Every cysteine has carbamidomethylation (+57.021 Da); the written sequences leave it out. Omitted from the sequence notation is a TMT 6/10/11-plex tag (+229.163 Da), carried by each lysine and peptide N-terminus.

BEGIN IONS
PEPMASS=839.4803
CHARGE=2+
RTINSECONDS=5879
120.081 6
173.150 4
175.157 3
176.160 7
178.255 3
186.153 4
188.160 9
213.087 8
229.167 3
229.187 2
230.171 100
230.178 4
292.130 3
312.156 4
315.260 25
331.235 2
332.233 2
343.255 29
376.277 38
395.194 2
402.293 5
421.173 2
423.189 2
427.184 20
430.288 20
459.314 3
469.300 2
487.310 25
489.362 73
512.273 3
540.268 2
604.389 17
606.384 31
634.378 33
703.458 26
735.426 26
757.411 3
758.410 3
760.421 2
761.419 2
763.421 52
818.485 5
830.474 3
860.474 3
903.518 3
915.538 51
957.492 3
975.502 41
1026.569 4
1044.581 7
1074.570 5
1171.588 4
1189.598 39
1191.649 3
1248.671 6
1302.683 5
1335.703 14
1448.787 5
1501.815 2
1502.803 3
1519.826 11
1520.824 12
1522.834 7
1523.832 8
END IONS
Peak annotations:
| m/z | ion |
|---|---|
| 120.081 | immonium F |
| 213.087 | int. PD |
| 230.171 | tag ion |
| 292.130 | int. SGF |
| 312.156 | int. PDV |
| 315.260 | a1 |
| 343.255 | b1 |
| 376.277 | y1 |
| 402.293 | a2 |
| 421.173 | int. SGFE |
| 427.184 | int. PDVD |
| 430.288 | b2 |
| 459.314 | a3 |
| 469.300 | b3-H2O |
| 487.310 | b3 |
| 489.362 | y2 |
| 540.268 | int. PDVDI |
| 604.389 | y3 |
| 606.384 | a4 |
| 634.378 | b4 |
| 703.458 | y4 |
| 735.426 | a5 |
| 763.421 | b5 |
| 818.485 | y5 |
| 830.474 | prec-H2O++ |
| 860.474 | b6 |
| 915.538 | y6 |
| 957.492 | b7-H2O |
| 975.502 | b7 |
| 1026.569 | y7-H2O |
| 1044.581 | y7 |
| 1074.570 | b8 |
| 1171.588 | b9-H2O |
| 1189.598 | b9 |
| 1191.649 | y8 |
| 1248.671 | y9 |
| 1302.683 | b10 |
| 1335.703 | y10 |
Shortlist:
1. LSGFEPDVDIK (99%)
PTMs: only the fixed ones; Theoretical neutral mass: 1676.9391 Da; Explained intensity: 87%; Bond coverage: 10 of 10; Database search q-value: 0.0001; Protein match: Polysaccharide biosynthesis protein CapD (Dhaf_4505, B8FWK8); Species: Desulfitobacterium hafniense; Order taken from the database: none

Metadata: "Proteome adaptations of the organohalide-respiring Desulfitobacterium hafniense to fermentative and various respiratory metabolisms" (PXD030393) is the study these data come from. Derived from Desulfitobacterium hafniense DCB-2. Recorded for this sample: strain: DCB-2; material: cells; extract: OFF-Gel peptide fraction; fraction: 01. Enzyme: trypsin. Peptides were fragmented with HCD and the spectra were recorded on Orbitrap Fusion Lumos.